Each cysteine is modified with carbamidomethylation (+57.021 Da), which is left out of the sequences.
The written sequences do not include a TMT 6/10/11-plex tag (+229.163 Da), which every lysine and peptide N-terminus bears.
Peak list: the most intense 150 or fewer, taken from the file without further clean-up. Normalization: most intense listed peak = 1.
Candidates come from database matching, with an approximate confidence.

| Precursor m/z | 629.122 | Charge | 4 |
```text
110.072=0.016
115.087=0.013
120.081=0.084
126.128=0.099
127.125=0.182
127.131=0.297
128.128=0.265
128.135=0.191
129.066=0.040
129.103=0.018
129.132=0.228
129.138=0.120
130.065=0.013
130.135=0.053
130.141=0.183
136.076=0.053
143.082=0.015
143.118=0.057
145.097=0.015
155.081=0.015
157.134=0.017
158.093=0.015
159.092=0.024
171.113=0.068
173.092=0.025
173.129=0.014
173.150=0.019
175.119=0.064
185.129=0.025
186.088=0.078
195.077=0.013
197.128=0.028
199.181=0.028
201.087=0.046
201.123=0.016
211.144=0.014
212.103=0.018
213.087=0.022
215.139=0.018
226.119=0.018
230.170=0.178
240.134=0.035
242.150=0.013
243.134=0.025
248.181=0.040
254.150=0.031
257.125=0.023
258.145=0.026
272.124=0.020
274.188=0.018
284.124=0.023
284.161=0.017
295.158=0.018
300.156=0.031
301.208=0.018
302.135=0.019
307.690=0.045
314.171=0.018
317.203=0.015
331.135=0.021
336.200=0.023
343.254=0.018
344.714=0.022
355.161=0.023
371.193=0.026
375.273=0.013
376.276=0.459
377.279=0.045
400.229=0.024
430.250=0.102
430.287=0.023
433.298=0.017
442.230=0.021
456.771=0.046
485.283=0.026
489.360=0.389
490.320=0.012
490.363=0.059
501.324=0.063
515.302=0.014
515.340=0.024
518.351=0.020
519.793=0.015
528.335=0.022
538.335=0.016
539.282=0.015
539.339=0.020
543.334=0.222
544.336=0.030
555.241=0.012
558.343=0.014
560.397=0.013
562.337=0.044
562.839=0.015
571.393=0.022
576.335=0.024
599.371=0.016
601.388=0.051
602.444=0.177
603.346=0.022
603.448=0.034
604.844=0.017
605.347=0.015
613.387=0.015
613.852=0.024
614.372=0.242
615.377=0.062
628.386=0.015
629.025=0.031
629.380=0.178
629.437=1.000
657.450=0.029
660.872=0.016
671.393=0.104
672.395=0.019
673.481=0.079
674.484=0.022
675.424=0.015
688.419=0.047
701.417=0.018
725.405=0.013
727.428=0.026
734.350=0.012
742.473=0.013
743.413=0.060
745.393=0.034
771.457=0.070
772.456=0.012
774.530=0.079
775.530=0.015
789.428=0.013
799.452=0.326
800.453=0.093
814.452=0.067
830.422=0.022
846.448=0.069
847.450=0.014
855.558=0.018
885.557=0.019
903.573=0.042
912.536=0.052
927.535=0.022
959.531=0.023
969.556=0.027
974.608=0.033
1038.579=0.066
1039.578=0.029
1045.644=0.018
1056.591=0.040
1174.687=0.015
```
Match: AEIAGQLGSIGLEAAETALIK
Estimated probability: 0.99
Matched intensity: 64%
Precursor neutral mass: 2512.459 Da
Order not shown by the fragments: I10-L12
Labelled peaks: {"115.087": "int(AA-CO)", "126.128": "reporter", "127.125": "reporter", "127.131": "reporter", "128.128": "reporter", "128.135": "reporter", "129.066": "int(AG)", "129.132": "reporter", "129.138": "reporter", "130.135": "reporter", "130.141": "reporter", "143.082": "int(AA)", "143.118": "int(LG-CO)", "145.097": "int(TA-CO)", "155.081": "int(TA-H2O)", "157.134": "int(IA-CO)", "158.093": "int(GQ-CO)", "171.113": "int(LG)", "173.092": "int(TA)", "173.129": "int(SI-CO)", "185.129": "int(IA)", "186.088": "int(GQ)", "201.087": "int(EA)", "201.123": "int(SI)", "215.139": "int(EI-CO)", "230.170": "cleaved tag", "240.134": "int(LGS-H2O)", "242.150": "int(QL)", "243.134": "int(EI)", "257.125": "int(AGQ)", "258.145": "int(LGS)", "272.124": "int(EAA)", "284.124": "int(AET-H2O)", "300.156": "int(GLE)", "301.208": "b1", "302.135": "int(AET)", "314.171": "int(EIA)", "371.193": "int(EIAG)", "376.276": "y1", "377.279": "y1 isotope", "430.250": "b2", "489.360": "y2", "490.363": "y2 isotope", "515.340": "a3", "543.334": "b3", "544.336": "b3 isotope", "602.444": "y3", "603.448": "y3 isotope", "614.372": "b4", "615.377": "b4 isotope", "671.393": "b5", "672.395": "b5 isotope", "673.481": "y4", "674.484": "y4 isotope", "771.457": "a6", "772.456": "a6 isotope", "774.530": "y5", "775.530": "y5 isotope", "799.452": "b6", "800.453": "b6 isotope", "885.557": "y6-H2O", "903.573": "y6", "912.536": "b7", "969.556": "b8", "974.608": "y7", "1038.579": "b9-H2O", "1039.578": "b9-H2O isotope", "1045.644": "y8", "1056.591": "b9", "1174.687": "y9"}

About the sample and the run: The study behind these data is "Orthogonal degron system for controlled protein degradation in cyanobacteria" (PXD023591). The sample under study is from Synechococcus elongatus PCC 7942 = FACHB-805. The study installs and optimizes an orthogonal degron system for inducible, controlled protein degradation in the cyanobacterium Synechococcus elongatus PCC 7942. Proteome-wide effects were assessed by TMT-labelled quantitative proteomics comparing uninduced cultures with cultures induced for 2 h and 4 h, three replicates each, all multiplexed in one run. Sample conditions: strain: PCC 7942; method: TMT labelling, nanoLC-MS/MS Q Exactive HF-X, HCD DDA; mixed conditions: uninduced, 2 h induced, 4 h induced degron system (3 replicates each). The proteins were cleaved with trypsin.